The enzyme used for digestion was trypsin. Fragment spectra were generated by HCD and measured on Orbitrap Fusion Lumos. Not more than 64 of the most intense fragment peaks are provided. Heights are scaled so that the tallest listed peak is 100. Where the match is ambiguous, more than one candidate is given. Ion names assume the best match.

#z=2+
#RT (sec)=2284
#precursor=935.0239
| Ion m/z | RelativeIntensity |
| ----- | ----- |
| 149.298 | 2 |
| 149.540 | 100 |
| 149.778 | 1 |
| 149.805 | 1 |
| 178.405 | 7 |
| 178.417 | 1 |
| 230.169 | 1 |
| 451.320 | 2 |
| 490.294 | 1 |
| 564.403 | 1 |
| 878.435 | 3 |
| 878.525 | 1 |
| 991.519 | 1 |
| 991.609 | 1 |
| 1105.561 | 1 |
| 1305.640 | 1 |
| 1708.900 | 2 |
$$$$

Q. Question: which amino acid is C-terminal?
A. K (lysine).

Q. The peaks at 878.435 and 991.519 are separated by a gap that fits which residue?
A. Observed 113.084, residue mass 113.084, matched to leucine or isoleucine (L/I).

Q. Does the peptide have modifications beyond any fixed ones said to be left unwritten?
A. Yes, record a TMTpro tag on the N-terminus, carbamidomethylation on C4 and a TMTpro tag on K11.

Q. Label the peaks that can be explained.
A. y1 = 451.320; y2 = 564.403; y5 = 878.525; y6 = 991.609; b2 = 490.294; b5 = 878.435; b6 = 991.519; b7 = 1105.561; b9 = 1305.640

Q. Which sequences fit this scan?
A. {"(+304.21)-GQLC(+57.02)DLNAELK(+304.21)": 0.90}

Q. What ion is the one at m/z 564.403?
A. The ion observed at m/z 564.403 is y2. It represents the last 2 residues (LK), charge 1+.

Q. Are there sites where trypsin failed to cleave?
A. No missed cleavages.